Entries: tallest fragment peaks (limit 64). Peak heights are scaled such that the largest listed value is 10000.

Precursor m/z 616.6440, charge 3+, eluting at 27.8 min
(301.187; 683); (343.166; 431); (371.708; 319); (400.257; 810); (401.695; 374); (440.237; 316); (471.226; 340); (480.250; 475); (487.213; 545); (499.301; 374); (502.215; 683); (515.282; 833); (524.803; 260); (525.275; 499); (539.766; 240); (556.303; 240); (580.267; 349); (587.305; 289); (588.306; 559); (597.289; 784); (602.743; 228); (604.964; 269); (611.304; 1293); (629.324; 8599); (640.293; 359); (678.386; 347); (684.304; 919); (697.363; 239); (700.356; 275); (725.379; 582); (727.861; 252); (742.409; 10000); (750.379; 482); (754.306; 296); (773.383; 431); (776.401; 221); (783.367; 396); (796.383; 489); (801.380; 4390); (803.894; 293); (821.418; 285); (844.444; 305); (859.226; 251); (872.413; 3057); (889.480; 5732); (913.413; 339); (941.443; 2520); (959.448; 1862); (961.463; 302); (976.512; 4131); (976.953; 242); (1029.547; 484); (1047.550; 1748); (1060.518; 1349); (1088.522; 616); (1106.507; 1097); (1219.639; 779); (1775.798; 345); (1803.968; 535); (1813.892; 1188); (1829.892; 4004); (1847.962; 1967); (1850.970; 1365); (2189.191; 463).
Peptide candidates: {"KEDELWASFLNDVGPK": "near certain, 99%"}
Modifications: none | Molecular formula: C84H126N20O27 | Precursor mass error: +0.0 ppm | Intensity explained: 67% | Bond coverage: 9 of 15 | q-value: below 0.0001 | Protein match: Craniofacial development protein 1 (Cfdp1, O88271) | Residues: 105-120 | Stretches of unproven order: K1-E4, L5-W6, G14-K16
Labelled peaks: 301.187 (y(3)) | 371.708 (y(7)²⁺) | 400.257 (y(4)) | 471.226 (b(8)-H2O²⁺) | 480.250 (y(9)-NH3²⁺) | 502.215 (b(4)) | 515.282 (y(5)) | 597.289 (b(5)-H2O) | 629.324 (y(6)) | 725.379 (y(7)-NH3) | 742.409 (y(7)) | 773.383 (a(6)) | 783.367 (b(6)-H2O) | 801.380 (b(6)) | 872.413 (b(7)) | 889.480 (y(8)) | 941.443 (b(8)-H2O) | 959.448 (b(8)) | 976.512 (y(9)) | 1029.547 (y(10)-H2O) | 1047.550 (y(10)) | 1106.507 (b(9))

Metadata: organism=Mus musculus. Experimental condition: extract: BONCAT-labelled protein enrichment (DBCO beads). Enzymatic digestion was performed using trypsin. Acquisition instrument: timsTOF Pro.